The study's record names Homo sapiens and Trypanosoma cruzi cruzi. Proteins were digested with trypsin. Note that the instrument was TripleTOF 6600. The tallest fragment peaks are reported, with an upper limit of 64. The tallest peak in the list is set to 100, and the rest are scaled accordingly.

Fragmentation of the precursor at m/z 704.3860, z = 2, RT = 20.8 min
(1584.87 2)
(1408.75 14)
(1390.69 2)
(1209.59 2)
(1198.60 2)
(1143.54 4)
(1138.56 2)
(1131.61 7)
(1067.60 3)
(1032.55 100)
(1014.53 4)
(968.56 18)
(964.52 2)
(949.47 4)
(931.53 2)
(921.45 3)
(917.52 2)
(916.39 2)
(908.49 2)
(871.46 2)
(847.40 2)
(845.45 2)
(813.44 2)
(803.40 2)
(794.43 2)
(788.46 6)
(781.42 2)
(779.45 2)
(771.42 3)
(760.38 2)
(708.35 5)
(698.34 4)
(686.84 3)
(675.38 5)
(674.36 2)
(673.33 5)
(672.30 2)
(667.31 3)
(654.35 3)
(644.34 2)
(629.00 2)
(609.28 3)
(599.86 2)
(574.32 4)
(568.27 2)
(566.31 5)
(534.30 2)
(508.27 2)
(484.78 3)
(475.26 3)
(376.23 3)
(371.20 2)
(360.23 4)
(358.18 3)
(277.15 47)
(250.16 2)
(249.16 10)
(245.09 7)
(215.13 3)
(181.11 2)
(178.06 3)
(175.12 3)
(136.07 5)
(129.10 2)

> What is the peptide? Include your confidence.
YIVPM(ox)LTVDGKR
Assignment confidence: 0.99

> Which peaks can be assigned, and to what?
175.12 y1; 360.23 y3; 475.26 y4; 675.38 y6; 788.46 y7; 1032.55 y9; 1131.61 y10; 566.31 y10^2; 277.15 b2; 376.23 b3; 771.42 y7-17; 968.56 y9-64; 1014.53 y9-18; 508.27 y9-17^2; 249.16 a2; 358.18 internal PM(ox)L; 673.33 internal PM(ox)LTVD; 136.07 immonium Y

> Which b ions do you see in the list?
b2 and b3.